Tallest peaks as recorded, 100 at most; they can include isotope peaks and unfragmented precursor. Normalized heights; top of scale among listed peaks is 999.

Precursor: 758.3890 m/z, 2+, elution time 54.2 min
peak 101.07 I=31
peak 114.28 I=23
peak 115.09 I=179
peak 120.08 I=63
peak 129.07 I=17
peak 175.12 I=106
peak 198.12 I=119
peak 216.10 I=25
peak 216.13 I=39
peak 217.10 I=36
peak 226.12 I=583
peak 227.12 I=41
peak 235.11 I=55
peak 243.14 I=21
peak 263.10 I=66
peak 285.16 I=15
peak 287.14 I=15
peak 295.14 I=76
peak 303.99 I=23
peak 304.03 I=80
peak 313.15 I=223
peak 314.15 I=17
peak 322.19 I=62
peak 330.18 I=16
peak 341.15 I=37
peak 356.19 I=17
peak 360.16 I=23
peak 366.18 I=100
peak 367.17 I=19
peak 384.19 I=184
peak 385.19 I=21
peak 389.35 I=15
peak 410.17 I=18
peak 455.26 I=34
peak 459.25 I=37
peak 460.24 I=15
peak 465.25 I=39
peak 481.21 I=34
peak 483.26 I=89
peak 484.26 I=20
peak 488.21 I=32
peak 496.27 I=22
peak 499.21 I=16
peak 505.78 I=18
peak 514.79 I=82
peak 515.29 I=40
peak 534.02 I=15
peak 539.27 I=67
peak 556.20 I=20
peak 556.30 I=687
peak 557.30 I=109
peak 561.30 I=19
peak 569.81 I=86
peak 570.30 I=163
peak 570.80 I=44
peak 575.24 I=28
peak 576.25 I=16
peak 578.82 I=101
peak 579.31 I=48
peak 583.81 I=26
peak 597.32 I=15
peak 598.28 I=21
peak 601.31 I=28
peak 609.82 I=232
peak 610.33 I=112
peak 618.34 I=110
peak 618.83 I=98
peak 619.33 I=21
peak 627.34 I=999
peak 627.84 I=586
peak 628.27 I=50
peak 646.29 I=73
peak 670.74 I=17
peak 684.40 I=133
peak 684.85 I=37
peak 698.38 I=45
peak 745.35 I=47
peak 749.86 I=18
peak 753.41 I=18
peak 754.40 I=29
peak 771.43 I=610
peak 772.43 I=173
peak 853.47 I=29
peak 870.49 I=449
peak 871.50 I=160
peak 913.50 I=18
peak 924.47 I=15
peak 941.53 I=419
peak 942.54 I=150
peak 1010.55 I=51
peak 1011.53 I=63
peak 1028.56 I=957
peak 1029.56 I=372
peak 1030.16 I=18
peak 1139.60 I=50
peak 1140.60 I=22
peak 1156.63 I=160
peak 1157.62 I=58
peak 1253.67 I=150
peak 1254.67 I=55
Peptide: FDPQSAVSKPHFR [99%]
Modified residues: none | Molecular formula: C69H102N20O19 | Calculated mass: 1514.7630 Da | Mass error: +0.3 ppm | Share of listed intensity explained: 87% | Cleavages seen: 12 of 12 | From protein: Fumarate reductase iron-sulfur subunit (frdB, A0AAI8MPD6) | Location: 18-30 | Residues the ladder does not order: none
Peak assignments: 627.34 [y11^2+] | 1028.56 [y9] | 556.30 [y4] | 771.43 [y6] | 627.84 [y11^2+ 13C] | 226.12 [PQ internal] | 870.49 [y7] | 941.53 [y8] | 1029.56 [y9 13C] | 313.15 [PQS internal] | 384.19 [PQSA internal] | 772.43 [y6 13C] | 570.30 [y10-NH3^2+] | 1156.63 [y10] | 871.50 [y7 13C] | 942.54 [y8 13C] | 1253.67 [y11] | 684.40 [y5] | 198.12 [PQ-CO internal] | 618.34 [y11-H2O^2+] | 557.30 [y4 13C] | 175.12 [y1] | 578.82 [y10^2+] | 618.83 [y11-H2O^2+ 13C] | 483.26 [PQSAV internal] | 569.81 [y10-H2O^2+] | 514.79 [y9^2+] | 295.14 [PQS-H2O internal] | 646.29 [b6] | 539.27 [y4-NH3] | 263.10 [b2] | 1011.53 [y9-NH3] | 120.08 [imm F] | 322.19 [y2] | 235.11 [a2] | 1254.67 [y11 13C] | 1010.55 [y9-H2O] | 628.27 [b6-H2O] | 1139.60 [y10-NH3] | 579.31 [y10^2+ 13C] | 745.35 [b7] | 570.80 [y10-NH3^2+ 13C] | 227.12 [PQ internal 13C] | 515.29 [y9^2+ 13C] | 216.13 [SK internal] | 341.15 [DPQ internal] | 684.85 [y12^2+] | 459.25 [y3] | 488.21 [b4] | 101.07 [imm Q] | 754.40 [y6-NH3] | 853.47 [y7-NH3] | 575.24 [b5] | 216.10 [QS internal] | 360.16 [b3] | 1140.60 [y10-NH3 13C] | 619.33 [y11-H2O^2+ 13C2] | 385.19 [PQSA internal 13C] | 484.26 [PQSAV internal 13C] | 753.41 [y6-H2O] | 505.78 [y9-H2O^2+] | 314.15 [PQS internal 13C] | 576.25 [b5 13C] | 287.14 [QSA internal]

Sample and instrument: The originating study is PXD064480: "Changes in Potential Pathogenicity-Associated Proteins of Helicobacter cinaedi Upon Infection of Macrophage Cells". Sample: Helicobacter cinaedi CCUG 18818 = ATCC BAA-847. Conditions of this sample: strain: ATCC BAA-847. Enzyme used for proteolysis: trypsin. Which instrument? Q Exactive HF.